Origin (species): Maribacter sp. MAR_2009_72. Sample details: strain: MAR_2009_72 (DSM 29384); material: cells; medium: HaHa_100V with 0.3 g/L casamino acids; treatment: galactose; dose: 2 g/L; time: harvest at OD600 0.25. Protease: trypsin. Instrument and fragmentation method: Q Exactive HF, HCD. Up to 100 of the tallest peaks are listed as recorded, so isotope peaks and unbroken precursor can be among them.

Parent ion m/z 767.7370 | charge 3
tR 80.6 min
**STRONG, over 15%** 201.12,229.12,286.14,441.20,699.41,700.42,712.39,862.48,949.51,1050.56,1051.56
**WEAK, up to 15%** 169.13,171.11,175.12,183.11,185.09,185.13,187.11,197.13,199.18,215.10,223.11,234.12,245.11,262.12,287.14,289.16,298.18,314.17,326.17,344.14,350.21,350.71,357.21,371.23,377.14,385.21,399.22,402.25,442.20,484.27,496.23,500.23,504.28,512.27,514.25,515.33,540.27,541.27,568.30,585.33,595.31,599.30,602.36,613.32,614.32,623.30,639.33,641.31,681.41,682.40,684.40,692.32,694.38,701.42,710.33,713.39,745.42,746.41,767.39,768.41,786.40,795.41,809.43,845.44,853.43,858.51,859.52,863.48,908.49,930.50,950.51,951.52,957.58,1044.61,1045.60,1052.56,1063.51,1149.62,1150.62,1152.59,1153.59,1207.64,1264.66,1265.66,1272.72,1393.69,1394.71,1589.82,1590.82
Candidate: DLGIDVVPVEDVTSYPSILGGR 0.99
Modified residues: none | Elemental formula: C102H165N25O35 | Mass error: -0.4 ppm | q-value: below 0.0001 | Precursor neutral mass: 2300.189 Da | Order taken from the database: D1-L2, P8-V9
Assigned peaks:
  169.13 internal VP-CO
  171.11 internal LG
  175.12 y1
  185.09 internal PS
  187.11 internal DV-CO
  197.13 internal VP
  201.12 a2
  215.10 internal DV
  229.12 b2
  286.14 b3
  287.14 b3 isotope
  289.16 y3
  298.18 internal PSI
  314.17 internal DVV
  326.17 internal PVE
  344.14 internal VED
  350.21 y7^2
  350.71 y7^2 isotope
  385.21 internal GIDV
  399.22 b4
  402.25 y4
  441.20 internal PVED
  442.20 internal PVED isotope
  514.25 b5
  515.33 y5
  540.27 internal PVEDV
  541.27 internal PVEDV isotope
  585.33 a6
  595.31 b6-H2O
  602.36 y6
  613.32 b6
  614.32 b6 isotope
  641.31 internal PVEDVT
  681.41 y7-H2O
  682.40 y7-NH3
  694.38 b7-H2O
  699.41 y7
  700.42 y7 isotope
  701.42 y7 2nd isotope
  712.39 b7
  713.39 b7 isotope
  795.41 y15^2
  862.48 y8
  863.48 y8 isotope
  949.51 y9
  950.51 y9 isotope
  951.52 y9 2nd isotope
  1050.56 y10
  1051.56 y10 isotope
  1052.56 y10 2nd isotope
  1149.62 y11
  1152.59 b11
  1153.59 b11 isotope
  1264.66 y12
  1265.66 y12 isotope
  1393.69 y13
  1394.71 y13 isotope
  1589.82 y15
  1590.82 y15 isotope